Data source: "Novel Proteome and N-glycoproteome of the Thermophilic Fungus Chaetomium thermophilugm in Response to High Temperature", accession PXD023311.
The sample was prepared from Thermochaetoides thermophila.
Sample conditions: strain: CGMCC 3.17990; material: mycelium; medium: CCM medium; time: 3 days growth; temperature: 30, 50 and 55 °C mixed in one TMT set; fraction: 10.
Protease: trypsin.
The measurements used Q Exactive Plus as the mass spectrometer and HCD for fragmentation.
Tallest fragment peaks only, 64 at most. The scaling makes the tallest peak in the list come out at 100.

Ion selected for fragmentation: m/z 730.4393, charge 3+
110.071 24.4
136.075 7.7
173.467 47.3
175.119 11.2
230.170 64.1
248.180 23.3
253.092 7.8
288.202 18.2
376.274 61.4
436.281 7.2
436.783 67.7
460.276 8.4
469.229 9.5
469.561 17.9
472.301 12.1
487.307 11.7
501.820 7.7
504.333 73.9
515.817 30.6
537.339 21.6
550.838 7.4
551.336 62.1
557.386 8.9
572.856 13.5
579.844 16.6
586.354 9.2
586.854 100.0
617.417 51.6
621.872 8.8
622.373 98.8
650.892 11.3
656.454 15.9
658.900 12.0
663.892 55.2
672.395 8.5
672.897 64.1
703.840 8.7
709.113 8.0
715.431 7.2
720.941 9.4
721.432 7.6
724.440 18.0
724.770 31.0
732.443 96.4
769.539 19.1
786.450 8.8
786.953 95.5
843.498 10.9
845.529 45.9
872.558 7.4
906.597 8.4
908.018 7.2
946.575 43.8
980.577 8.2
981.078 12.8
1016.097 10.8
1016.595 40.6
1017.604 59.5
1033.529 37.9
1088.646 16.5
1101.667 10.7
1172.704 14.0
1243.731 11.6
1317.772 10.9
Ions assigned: 376.274 (y1), 504.333 (y2), 617.417 (y3), 732.443 (y4), 845.529 (y5), 946.575 (y6), 1017.604 (y7), 1088.646 (y8), 872.558 (b3), 436.783 (b3++), 472.301 (b4++), 515.817 (b5++), 1101.667 (b6), 551.336 (b6++), 1172.704 (b7), 586.854 (b7++), 1243.731 (b8), 622.373 (b8++), 672.897 (b9++), 786.953 (b11++), 843.498 (b12++), 487.307 (y2-NH3), 663.892 (b9-H2O++), 724.440 (precursor-H2O+++), 724.770 (precursor-NH3+++), 230.170 (tag ion)
Possible peptides: {"[TMT6plex]-K[TMT6plex]LD[Carbamidomethyl]ASAAATLDIQK[TMT6plex]": "more likely than not"}
Observed mass: 2188.296 Da